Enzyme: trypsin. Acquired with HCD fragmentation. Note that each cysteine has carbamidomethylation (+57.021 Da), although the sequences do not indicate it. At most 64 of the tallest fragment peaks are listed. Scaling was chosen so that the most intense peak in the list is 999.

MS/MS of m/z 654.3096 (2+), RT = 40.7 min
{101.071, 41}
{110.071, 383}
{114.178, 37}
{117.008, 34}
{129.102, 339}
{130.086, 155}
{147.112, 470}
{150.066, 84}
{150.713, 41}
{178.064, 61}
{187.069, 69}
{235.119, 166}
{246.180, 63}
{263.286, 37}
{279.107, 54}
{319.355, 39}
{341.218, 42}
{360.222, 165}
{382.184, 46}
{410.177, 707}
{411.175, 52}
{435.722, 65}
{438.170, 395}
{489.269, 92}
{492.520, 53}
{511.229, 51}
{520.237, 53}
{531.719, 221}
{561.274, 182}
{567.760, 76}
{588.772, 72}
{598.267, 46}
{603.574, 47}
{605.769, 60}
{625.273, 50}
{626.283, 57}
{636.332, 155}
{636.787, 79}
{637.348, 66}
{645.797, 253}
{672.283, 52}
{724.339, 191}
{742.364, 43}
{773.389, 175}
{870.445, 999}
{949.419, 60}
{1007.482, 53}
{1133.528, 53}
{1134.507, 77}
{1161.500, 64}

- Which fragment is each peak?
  {"147.112": "y1", "246.180": "y2", "360.222": "y4", "489.269": "y5", "636.332": "y6", "773.389": "y7", "870.445": "y8", "435.722": "y8++", "561.274": "y10++", "187.069": "b2", "438.170": "b4", "672.283": "b6", "410.177": "b7++", "531.719": "b10++", "1161.500": "b11", "129.102": "y1-H2O", "130.086": "y1-NH3", "645.797": "prec-NH3++", "235.119": "internal-HP", "382.184": "internal-PHF", "511.229": "internal-PHFE", "625.273": "internal-PHFEGG", "110.071": "immonium H"}

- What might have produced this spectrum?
  GENHPHFEGGVK
ID confidence: confident, 99%